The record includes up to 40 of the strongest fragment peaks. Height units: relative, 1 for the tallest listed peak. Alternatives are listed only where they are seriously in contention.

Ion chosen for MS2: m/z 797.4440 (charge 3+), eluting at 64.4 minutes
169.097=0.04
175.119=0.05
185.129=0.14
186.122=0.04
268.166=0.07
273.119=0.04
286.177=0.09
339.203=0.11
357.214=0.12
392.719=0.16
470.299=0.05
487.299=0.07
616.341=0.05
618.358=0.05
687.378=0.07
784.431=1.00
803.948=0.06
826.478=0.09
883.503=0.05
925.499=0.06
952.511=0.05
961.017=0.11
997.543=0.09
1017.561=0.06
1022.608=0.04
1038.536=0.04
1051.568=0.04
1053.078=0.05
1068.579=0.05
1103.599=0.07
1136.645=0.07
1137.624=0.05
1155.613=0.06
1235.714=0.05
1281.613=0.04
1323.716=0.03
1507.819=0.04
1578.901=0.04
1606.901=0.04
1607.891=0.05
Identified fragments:
175.12: y1
487.30: y4
616.34: y5
687.38: y6
784.43: y7
392.72: y7^2+
883.50: y8
997.54: y9
1068.58: y10
1155.61: y11
925.50: y17^2+
961.02: y18^2+
1017.56: y19^2+
1053.08: y20^2+
1103.60: y21^2+
185.13: b2
286.18: b3
357.21: b4
470.30: b5
826.48: b8
1022.61: b10
1136.65: b11
1235.71: b12
618.36: b12^2+
1507.82: b15
1606.90: b16
803.95: b16^2+
952.51: b19^2+
268.17: b3-H2O
339.20: b4-H2O
1578.90: a16
169.10: int. PA
273.12: int. SAN
1607.89: b16 isotope
Top candidate: AITALAERPVNVSANVPAEALQR (99%)
Modifications: none
Formula: C103H176N32O33
Calculated monoisotopic mass: 2389.3078 Da
Precursor error: +1.0 ppm
Explained intensity: 93%
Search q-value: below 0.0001
Observed mass: 2389.310 Da

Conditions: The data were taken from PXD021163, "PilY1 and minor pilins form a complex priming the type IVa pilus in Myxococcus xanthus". Organism: Myxococcus xanthus DK 1622. Sample conditions: strain: DK1622 derivative. The protein sample was treated with trypsin for digestion. Spectra from Q Exactive.